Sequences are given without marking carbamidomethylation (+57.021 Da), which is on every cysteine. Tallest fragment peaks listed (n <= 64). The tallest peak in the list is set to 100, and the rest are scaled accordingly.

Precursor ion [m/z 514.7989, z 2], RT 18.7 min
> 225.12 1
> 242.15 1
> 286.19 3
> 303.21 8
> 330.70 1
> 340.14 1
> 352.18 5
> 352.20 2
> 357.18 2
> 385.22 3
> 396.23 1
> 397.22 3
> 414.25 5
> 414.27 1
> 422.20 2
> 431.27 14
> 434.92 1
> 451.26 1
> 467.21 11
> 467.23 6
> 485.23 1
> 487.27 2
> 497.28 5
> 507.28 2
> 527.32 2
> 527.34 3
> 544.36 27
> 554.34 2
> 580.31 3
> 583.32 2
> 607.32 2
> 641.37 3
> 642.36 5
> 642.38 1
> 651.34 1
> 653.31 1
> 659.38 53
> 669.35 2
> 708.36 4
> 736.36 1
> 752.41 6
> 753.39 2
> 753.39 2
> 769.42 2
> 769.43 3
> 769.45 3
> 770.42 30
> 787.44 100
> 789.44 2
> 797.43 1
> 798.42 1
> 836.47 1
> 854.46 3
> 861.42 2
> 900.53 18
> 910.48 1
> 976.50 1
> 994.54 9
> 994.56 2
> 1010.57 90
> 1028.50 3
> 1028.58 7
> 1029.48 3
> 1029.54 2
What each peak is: 787.44: y6 | 659.38: y5 | 770.42: y6-NH3 | 544.36: y4 | 900.53: y7 | 431.27: y3 | 303.21: y2 | 1028.58: precursor | 467.23: b4-H2O | 642.36: y5-NH3 | 414.25: y3-NH3 | 708.36: b6-H2O | 385.22: y6-H2O++ | 641.37: y5-H2O | 580.31: b5-H2O | 769.43: y6-H2O | 286.19: y2-NH3 | 352.20: b3-H2O | 357.18: LQD internal | 225.12: b2-NH3 | 485.23: b4 | 242.15: b2 | 836.47: b7-H2O
Top candidate: QLQDLQKR - almost certain
Elemental formula: C43H77N15O14 | Error: +5.6 ppm | Intensity explained: 62% | Order taken from the database: K7-R8

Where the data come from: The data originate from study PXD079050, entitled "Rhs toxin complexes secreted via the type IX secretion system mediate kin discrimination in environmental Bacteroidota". Sample origin: Chryseobacterium nematophagum. Experimental condition: material: culture supernatant (secreted proteins); time: overnight culture; extract: TCA precipitation. Digestion protease: trypsin. Instrument = timsTOF HT.